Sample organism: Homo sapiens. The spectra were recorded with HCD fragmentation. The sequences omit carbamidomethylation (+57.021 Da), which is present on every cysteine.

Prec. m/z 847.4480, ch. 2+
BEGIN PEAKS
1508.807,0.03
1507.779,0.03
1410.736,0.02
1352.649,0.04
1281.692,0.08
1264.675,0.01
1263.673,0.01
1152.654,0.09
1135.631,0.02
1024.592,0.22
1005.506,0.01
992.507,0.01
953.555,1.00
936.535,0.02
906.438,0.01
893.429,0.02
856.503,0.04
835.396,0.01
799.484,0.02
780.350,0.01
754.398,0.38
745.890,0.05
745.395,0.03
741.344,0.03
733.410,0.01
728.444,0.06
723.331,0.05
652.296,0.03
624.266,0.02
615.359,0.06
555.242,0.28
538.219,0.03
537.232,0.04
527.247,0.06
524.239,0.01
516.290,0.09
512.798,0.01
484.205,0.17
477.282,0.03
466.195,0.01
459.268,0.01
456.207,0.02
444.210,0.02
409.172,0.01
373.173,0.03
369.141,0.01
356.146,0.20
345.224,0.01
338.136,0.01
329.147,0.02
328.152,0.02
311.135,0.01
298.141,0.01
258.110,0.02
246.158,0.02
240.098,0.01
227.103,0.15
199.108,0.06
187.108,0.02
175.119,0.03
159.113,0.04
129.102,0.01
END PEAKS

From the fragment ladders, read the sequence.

Precursor at m/z 847.4480 and 2+, hence neutral mass 1692.881 Da.

y ladder from the C-terminus, baseline water + proton = 19.018:
y1 175.119: +156.101 = R
y2 246.158: +71.039 = A
y3 345.224: +99.066 = V
y4 459.268: +114.044 = N
y5 516.290: +57.022 = G
y6 615.359: +99.069 = V
y7 728.444: +113.085 = L/I
y8 799.484: +71.040 = A
y9 856.503: +57.019 = G
y10 953.555: +97.052 = P
y11 1024.592: +71.037 = A
y12 1152.654: +128.062 = Q
y13 1281.692: +129.038 = E
y14 1410.736: +129.044 = E
y15 1507.779: +97.043 = P
MH+ exceeds the last y ion by 186.11, corresponding to perhaps S + V (order unknown)

Here is the b series, read from the N-terminus and starting from a proton (1.007):
b2 187.108: +186.101 = perhaps S + V (order unknown)
b? 741.344: +554.236 = a gap (residues unknown)

Sequence with mass gaps: [186.101]PEEQAPGALVGNVAR. Mass does not tell L from I, so L stands for either.

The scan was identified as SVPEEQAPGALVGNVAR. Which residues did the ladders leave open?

186.101: SV, 186.100 by calculation
Calculated mass 1692.879 Da; observed 1692.881 Da.

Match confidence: 0.99
Fragment matches: 953.555 = y10 | 754.398 = y15²⁺ | 555.242 = int(PEEQA) | 1024.592 = y11 | 356.146 = int(PEE) | 484.205 = int(PEEQ) | 227.103 = int(PE) | 1152.654 = y12 | 516.290 = y5 | 1281.692 = y13 | 615.359 = y6 | 728.444 = y7 | 199.108 = int(PE-CO) | 745.890 = y15-NH3²⁺ | 723.331 = b7-H2O | 856.503 = y9 | 159.113 = a2 | 745.395 = y15-H2O²⁺ | 741.344 = b7 | 175.119 = y1 | 1507.779 = y15 | 477.282 = y10²⁺ | 652.296 = b6-H2O | 1410.736 = y14 | 329.147 = int(EQA) | 799.484 = y8 | 246.158 = y2 | 1135.631 = y12-NH3 | 936.535 = y10-NH3 | 187.108 = b2 | 258.110 = int(EQ) | 524.239 = b5-H2O | 240.098 = int(EQ-H2O) | 338.136 = int(PEE-H2O) | 311.135 = int(EQA-H2O) | 345.224 = y3 | 512.798 = y11²⁺ | 1264.675 = y13-NH3 | 459.268 = y4 | 1263.673 = y13-H2O